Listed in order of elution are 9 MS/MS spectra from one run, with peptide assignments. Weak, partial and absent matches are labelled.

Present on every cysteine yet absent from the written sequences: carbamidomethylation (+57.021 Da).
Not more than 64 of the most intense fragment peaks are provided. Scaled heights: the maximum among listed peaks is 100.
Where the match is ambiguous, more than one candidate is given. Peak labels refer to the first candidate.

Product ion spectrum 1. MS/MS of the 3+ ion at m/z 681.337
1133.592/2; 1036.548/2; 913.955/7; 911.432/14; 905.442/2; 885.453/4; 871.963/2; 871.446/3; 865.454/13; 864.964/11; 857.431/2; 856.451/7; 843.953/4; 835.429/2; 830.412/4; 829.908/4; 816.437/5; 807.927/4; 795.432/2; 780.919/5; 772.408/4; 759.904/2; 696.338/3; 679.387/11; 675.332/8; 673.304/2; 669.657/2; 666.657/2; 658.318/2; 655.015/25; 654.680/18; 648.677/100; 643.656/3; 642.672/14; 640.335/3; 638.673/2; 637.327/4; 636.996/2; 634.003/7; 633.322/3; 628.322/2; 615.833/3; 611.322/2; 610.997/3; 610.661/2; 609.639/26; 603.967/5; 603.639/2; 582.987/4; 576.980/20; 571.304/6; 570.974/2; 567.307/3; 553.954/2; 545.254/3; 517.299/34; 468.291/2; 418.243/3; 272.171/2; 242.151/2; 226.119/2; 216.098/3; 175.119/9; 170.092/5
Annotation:
- 175.119: y(1)
- 216.098: b(3)
- 226.119: PAG internal
- 418.243: y(7)²⁺
- 468.291: y(4)
- 517.299: y(9)²⁺
- 609.639: y(17)³⁺
- 633.322: b(14)-H3PO4²⁺
- 648.677: precursor-H3PO4³⁺
- 673.304: b(14)-H2O²⁺
- 675.332: precursor-H2O³⁺
- 679.387: y(6)
- 780.919: y(15)-H3PO4²⁺
- 816.437: y(16)-H3PO4²⁺
- 829.908: y(15)²⁺
- 830.412: y(15)²⁺ 13C
- 864.964: y(17)-H3PO4²⁺
- 885.453: b(19)-H3PO4²⁺
- 905.442: y(17)-NH3²⁺
- 911.432: b(11)-H3PO4
- 913.955: y(17)²⁺
Assignment: GGTPAGSTRGS[Phospho]PTRPNPPVR (0.80); GGTPAGS[Phospho]TRGSPTRPNPPVR (0.05)
Localization is not certain.
Precursor neutral mass: 2040.989 Da

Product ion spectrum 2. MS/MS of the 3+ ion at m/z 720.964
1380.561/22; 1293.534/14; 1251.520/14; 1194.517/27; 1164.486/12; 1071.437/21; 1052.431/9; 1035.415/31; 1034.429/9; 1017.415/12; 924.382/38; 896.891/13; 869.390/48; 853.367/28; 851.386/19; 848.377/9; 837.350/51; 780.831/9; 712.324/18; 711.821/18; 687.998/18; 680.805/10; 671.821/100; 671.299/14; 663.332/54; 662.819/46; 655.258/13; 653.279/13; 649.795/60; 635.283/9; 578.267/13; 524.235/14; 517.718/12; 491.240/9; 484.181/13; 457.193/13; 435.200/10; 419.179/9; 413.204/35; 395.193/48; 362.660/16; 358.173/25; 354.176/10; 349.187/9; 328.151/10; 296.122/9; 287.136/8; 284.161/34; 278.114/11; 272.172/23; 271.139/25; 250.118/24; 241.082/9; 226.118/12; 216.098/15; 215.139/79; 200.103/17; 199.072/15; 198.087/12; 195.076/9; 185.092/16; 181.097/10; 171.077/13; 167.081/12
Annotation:
- 215.139: y(2)
- 271.139: b(3)
- 284.161: y(3)-H3PO4
- 287.136: AQS internal
- 328.151: PTE internal
- 354.176: PQQ internal
- 358.173: b(4)
- 413.204: y(4)-H3PO4
- 457.193: PTEE internal
- 491.240: PQQH internal
- 578.267: PQQHS internal
- 671.299: y(6)-H3PO4
- 853.367: y(16)-H3PO4²⁺
- 869.390: y(8)-H3PO4
- 896.891: y(17)-H3PO4²⁺
- 1194.517: b(12)
Assignment: AAQSPQQHSSGDPTEEES[Phospho]PV (0.75); AAQSPQQHSSGDPT[Phospho]EEESPV (0.10)
Localization is not certain.
Precursor neutral mass: 2159.870 Da

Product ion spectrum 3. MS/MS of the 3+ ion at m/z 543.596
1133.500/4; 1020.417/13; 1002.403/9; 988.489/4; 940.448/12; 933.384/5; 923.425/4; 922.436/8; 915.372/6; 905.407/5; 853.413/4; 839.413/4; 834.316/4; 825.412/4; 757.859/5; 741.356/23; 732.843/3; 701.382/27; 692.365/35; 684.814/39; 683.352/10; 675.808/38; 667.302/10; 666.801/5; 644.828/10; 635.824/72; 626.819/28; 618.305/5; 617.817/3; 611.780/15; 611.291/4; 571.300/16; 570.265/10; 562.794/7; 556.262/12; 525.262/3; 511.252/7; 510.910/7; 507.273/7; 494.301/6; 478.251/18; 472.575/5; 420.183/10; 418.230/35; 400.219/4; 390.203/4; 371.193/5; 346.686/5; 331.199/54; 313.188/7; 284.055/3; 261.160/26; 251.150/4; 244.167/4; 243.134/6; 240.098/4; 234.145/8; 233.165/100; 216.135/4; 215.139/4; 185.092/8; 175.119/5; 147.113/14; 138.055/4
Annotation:
- 147.113: y(1)
- 185.092: PS internal
- 215.139: LE-CO internal
- 216.135: y(2)-H2O
- 233.165: a(2)
- 234.145: y(2)
- 243.134: LE internal
- 261.160: b(2)
- 313.188: y(3)-H2O
- 331.199: y(3)
- 371.193: LEQ internal
- 390.203: b(3)
- 400.219: y(4)-H2O
- 418.230: y(4)
- 507.273: y(10)-H3PO4²⁺
- 556.262: y(10)²⁺
- 571.300: y(11)-H3PO4²⁺
- 611.291: y(11)-H2O²⁺
- 611.780: y(11)-NH3²⁺
- 635.824: y(12)-H3PO4²⁺
- 675.808: y(12)-H2O²⁺
- 684.814: y(12)²⁺
- 692.365: y(13)-H3PO4²⁺
- 701.382: y(7)
- 741.356: y(13)²⁺
Assignment: FLEQSRS[Phospho]PSVSPSK (0.70); FLEQS[Phospho]RSPSVSPSK (0.25)
Localization is not certain.
Precursor neutral mass: 1627.766 Da

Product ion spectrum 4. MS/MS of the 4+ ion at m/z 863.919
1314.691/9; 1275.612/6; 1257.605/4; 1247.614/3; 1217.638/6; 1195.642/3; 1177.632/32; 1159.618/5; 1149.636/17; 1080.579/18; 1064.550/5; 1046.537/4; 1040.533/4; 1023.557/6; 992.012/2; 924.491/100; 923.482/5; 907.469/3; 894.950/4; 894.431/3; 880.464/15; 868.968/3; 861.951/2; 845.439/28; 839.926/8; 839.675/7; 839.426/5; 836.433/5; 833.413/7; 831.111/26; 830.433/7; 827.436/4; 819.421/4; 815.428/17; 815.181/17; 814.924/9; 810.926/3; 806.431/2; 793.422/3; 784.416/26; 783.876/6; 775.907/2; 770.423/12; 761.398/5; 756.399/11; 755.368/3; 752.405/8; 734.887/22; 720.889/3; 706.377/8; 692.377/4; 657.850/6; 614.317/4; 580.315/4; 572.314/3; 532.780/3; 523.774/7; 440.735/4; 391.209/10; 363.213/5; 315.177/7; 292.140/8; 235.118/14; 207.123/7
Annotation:
- 292.140: PHG internal
- 315.177: b(3)
- 391.209: PHGV internal
- 440.735: b(9)-H3PO4²⁺
- 532.780: b(11)-H3PO4²⁺
- 706.377: b(14)-H3PO4²⁺
- 734.887: b(15)-H3PO4²⁺
- 752.405: b(8)-H3PO4
- 755.368: b(14)²⁺
- 761.398: y(16)-H3PO4²⁺
- 783.876: b(15)²⁺
- 784.416: b(16)-H3PO4²⁺
- 833.413: b(16)²⁺
- 839.426: precursor-H3PO4⁴⁺
- 839.675: precursor-H3PO4⁴⁺ 13C
- 839.926: precursor-H3PO4⁴⁺ 13C2
- 845.439: y(18)-H3PO4²⁺
- 880.464: b(9)-H3PO4
- 894.431: y(18)²⁺
- 923.482: y(20)-H3PO4²⁺
- 992.012: y(21)-H3PO4²⁺
- 1040.533: y(22)-H3PO4²⁺
- 1064.550: b(11)-H3PO4
- 1177.632: b(12)-H3PO4
- 1247.614: a(12)
- 1257.605: b(12)-H2O
- 1275.612: b(12)
Assignment: ASRPLSAS[Phospho]QPSLPHGVPAPSPAASARPASSST[Phospho]PR (0.10); ASRPLS[Phospho]ASQPSLPHGVPAPSPAASARPASSST[Phospho]PR (0.10); ASRPLSAS[Phospho]QPSLPHGVPAPS[Phospho]PAASARPASSSTPR (0.10); ASRPLS[Phospho]ASQPSLPHGVPAPS[Phospho]PAASARPASSSTPR (0.05)
Localization is not certain.
Precursor neutral mass: 3451.647 Da

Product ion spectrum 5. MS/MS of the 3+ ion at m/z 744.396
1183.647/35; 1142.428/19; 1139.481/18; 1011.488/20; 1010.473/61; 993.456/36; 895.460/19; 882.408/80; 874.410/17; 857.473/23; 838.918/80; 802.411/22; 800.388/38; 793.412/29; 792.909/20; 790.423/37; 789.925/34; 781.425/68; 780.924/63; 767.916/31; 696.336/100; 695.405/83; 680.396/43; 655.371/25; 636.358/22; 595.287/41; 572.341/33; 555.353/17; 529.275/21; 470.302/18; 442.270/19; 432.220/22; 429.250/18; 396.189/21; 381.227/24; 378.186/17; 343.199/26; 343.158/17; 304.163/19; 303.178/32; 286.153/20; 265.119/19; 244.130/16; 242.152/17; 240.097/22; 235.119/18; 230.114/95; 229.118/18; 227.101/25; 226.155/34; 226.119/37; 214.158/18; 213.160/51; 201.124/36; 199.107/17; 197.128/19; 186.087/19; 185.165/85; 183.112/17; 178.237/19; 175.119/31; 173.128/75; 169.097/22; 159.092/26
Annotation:
- 185.165: a(2)
- 213.160: b(2)
- 226.119: PGA internal
- 230.114: GAT internal
- 343.199: ITQ internal
- 442.270: b(4)
- 555.353: b(5)
- 572.341: y(5)
- 655.371: y(6)-H3PO4
- 781.425: b(16)-H3PO4²⁺
- 789.925: y(16)-H3PO4²⁺
- 790.423: y(16)-H3PO4²⁺ 13C
- 838.918: y(16)²⁺
- 882.408: y(7)
- 895.460: y(17)²⁺
Assignment: VITQIPGATSPGKVET[Phospho]PSLQK (0.80); VITQIPGATS[Phospho]PGKVETPSLQK (0.05)
Localization is not certain.
Precursor neutral mass: 2230.166 Da
Likely co-fragmented peptide: TVNDLEDSYGQQWTYEQR [z=3] - y(1) 175.119, b(2) 201.124, y(2) 303.178, y(3) 432.220, y(4) 595.287, y(5) 696.336, y(7) 1010.473

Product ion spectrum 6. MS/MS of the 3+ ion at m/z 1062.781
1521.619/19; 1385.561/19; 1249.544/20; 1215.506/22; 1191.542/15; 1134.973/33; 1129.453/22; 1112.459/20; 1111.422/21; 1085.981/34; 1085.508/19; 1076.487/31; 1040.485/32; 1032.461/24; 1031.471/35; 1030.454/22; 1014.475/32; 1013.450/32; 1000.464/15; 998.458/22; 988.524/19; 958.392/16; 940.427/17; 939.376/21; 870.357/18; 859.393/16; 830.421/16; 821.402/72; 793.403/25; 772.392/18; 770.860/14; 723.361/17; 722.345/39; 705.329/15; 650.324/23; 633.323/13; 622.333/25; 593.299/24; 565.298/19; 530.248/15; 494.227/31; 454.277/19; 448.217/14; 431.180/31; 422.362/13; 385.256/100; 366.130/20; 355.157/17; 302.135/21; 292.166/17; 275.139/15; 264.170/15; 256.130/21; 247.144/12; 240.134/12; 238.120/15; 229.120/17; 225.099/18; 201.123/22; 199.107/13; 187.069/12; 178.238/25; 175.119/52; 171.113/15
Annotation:
- 175.119: y(1)
- 238.120: PAS-H2O internal
- 256.130: PAS internal
- 264.170: a(2)
- 275.139: b(2)-NH3
- 292.166: b(2)
- 302.135: SDV internal
- 366.130: YSD internal
- 385.256: y(3)
- 431.180: SDVE internal
- 454.277: y(4)-H3PO4
- 494.227: b(4)
- 530.248: b(10)-NH3²⁺
- 565.298: a(5)
- 593.299: b(5)
- 722.345: b(6)
- 770.860: b(15)-NH3²⁺
- 772.392: y(7)-H3PO4
- 821.402: b(7)
- 870.357: y(7)
- 939.376: y(8)-H3PO4
- 1111.422: y(10)-H3PO4
Assignment: KYSDVEVPASVTGHSFASDGDS[Phospho]GTCS[Phospho]PLR (0.75); KYSDVEVPASVTGHSFAS[Phospho]DGDSGTCS[Phospho]PLR (0.05)
Localization is not certain.
Precursor neutral mass: 3185.321 Da

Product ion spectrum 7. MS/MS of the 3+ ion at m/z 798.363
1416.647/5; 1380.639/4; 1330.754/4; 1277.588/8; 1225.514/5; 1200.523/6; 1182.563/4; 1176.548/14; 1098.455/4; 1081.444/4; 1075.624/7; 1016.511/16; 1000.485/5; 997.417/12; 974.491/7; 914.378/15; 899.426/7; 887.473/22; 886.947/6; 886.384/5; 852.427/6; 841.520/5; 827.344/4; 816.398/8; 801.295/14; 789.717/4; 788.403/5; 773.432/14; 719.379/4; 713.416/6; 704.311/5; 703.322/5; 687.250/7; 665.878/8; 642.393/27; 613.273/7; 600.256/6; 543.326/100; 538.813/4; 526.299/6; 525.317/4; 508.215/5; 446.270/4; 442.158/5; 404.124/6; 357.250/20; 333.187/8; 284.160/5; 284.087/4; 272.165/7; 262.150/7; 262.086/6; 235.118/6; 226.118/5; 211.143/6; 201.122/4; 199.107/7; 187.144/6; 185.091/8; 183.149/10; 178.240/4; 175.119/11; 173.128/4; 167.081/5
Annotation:
- 175.119: y(1)
- 183.149: PL-CO internal
- 211.143: PL internal
- 262.086: TC internal
- 262.150: y(2)
- 272.165: y(5)²⁺
- 333.187: y(3)
- 404.124: CEN internal
- 446.270: y(4)
- 508.215: b(8)²⁺
- 525.317: y(5)-H2O
- 526.299: y(5)-NH3
- 543.326: y(5)
- 600.256: b(10)-H2O²⁺
- 642.393: y(6)
- 687.250: b(5)
- 703.322: b(6)-H3PO4
- 773.432: y(7)
- 801.295: b(6)
- 816.398: b(7)-H3PO4
- 827.344: b(14)-H3PO4²⁺
- 886.384: a(7)
- 887.473: y(8)
- 914.378: b(7)
- 997.417: b(8)-H2O
- 1016.511: y(9)
- 1098.455: b(9)-H2O
- 1176.548: y(10)
- 1277.588: y(11)
Assignment: TRS[Phospho]FDNLTTTCENMVPLASR (0.80); T[Phospho]RSFDNLTTTCENMVPLASR (0.15)
Localization is not certain.
Precursor neutral mass: 2392.067 Da

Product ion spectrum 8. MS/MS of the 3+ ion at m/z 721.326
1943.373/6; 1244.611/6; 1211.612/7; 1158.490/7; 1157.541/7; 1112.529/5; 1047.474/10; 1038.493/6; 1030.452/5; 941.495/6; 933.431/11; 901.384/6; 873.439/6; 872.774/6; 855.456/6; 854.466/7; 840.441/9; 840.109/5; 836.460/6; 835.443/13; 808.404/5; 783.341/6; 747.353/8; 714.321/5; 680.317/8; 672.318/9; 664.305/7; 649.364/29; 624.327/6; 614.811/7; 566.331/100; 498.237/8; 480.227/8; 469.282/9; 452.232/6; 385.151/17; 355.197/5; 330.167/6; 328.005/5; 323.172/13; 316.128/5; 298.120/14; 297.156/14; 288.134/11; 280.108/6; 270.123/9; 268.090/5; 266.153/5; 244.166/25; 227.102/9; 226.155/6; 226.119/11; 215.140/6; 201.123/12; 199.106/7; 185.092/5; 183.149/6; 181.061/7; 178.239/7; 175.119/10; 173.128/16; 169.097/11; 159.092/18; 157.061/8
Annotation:
- 159.092: imm W
- 169.097: PA internal
- 173.128: SL-CO internal
- 185.092: SP internal
- 201.123: SL internal
- 226.119: PQ internal
- 226.155: y(2)-H2O
- 244.166: y(2)
- 288.134: a(2)
- 297.156: PAQ internal
- 298.120: b(2)-H2O
- 316.128: b(2)
- 323.172: PPQ internal
- 330.167: SLE internal
- 355.197: y(3)-NH3
- 385.151: b(3)-H2O
- 469.282: y(4)
- 498.237: b(4)-H2O
- 566.331: y(5)
- 649.364: y(6)-H3PO4
- 672.318: y(11)²⁺
- 714.321: b(6)-H2O
- 747.353: y(6)
- 835.443: y(7)-H3PO4
- 933.431: y(7)
- 1030.452: y(8)-NH3
- 1047.474: y(8)
- 1157.541: y(9)-H2O
- 1158.490: y(9)-NH3
Assignment: EWSLESSPAQNWT[Phospho]PPQPK (0.90)
Calculated monoisotopic mass: 2160.9518 Da | Bonds covered: 8 of 17 | Precursor neutral mass: 2160.956 Da

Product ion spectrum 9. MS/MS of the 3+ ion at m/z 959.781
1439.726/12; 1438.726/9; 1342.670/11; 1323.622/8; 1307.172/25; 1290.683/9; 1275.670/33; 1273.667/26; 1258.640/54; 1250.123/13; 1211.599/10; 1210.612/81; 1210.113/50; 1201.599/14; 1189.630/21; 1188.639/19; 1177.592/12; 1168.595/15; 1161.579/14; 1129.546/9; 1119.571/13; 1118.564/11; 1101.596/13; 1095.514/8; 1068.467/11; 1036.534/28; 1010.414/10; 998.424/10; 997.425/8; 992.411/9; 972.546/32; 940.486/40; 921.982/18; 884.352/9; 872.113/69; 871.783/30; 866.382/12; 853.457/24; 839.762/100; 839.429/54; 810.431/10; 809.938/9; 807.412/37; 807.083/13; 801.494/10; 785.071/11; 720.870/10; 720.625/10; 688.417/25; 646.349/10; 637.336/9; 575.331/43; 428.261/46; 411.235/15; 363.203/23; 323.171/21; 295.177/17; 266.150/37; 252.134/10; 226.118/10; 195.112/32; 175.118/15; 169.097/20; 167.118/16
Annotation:
- 175.118: y(1)
- 226.118: b(2)
- 411.235: y(4)-NH3
- 428.261: y(4)
- 575.331: y(5)
- 688.417: y(6)
- 801.494: y(7)
- 972.546: y(9)
- 1101.596: y(10)
- 1188.639: y(11)
- 1258.640: y(12)-NH3
- 1275.670: y(12)
- 1438.726: y(13)
- 1439.726: y(13) 13C
Assignment: QPS[Phospho]RESTDGSINSYSSEGNLIFPGVR (0.25); QPSRES[Phospho]TDGSINSYSSEGNLIFPGVR (0.20); QPSRESTDGS[Phospho]INSYSSEGNLIFPGVR (0.20); QPSRESTDGSINS[Phospho]YSSEGNLIFPGVR (0.10)
Localization is not certain.
Precursor neutral mass: 2876.321 Da

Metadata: The sample was obtained from Mus musculus. Mice were injected in the cortex or striatum with mouse alpha-synuclein preformed fibrils (PFFs) or monomeric alpha-synuclein as control to model early synucleinopathy. Phosphoproteomics of sensorimotor cortex homogenates 3 months post-injection compares PFF- versus monomer-injected animals for each injection site. Recorded for this sample: strain: C57; material: sensorimotor cortex homogenate; treatment: monomeric alpha-synuclein (control); time: 3 months post-injection; extract: phosphopeptide enrichment (PolyMAC). enzyme=trypsin. Acquisition details: instrument Orbitrap Fusion Lumos, fragmentation HCD.